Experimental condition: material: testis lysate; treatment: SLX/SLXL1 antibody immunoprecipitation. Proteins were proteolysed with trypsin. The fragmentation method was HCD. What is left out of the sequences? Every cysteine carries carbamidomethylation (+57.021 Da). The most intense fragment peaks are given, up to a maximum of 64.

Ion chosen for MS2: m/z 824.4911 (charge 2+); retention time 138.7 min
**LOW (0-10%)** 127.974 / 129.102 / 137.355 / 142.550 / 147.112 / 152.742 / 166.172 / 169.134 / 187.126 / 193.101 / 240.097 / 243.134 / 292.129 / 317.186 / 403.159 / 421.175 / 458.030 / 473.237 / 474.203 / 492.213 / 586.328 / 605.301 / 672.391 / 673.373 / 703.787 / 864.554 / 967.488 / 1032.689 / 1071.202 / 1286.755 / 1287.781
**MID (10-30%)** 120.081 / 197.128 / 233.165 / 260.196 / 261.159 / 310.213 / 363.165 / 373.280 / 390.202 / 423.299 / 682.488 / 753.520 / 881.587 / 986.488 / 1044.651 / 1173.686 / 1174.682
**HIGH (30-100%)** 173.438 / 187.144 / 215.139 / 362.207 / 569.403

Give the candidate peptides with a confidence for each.
TLFLEYQAIPVILK, 99%

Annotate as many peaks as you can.
569.403 y(5) | 215.139 b(2) | 187.144 a(2) | 362.207 b(3) | 1044.651 y(9) | 120.081 imm(F) | 310.213 int(IPV) | 753.520 y(7) | 233.165 int(LF-CO) | 261.159 int(LF) | 1174.682 y(10) M+1 | 373.280 y(3) | 881.587 y(8) | 260.196 y(2) | 423.299 int(IPVI) | 390.202 int(FLE) | 197.128 b(2)-H2O | 1173.686 y(10) | 682.488 y(6) | 363.165 int(YQA) | 147.112 y(1) | 1286.755 y(11) | 292.129 int(YQ) | 243.134 int(LE) | 864.554 y(8)-NH3 | 586.328 b(5)-H2O | 129.102 y(1)-H2O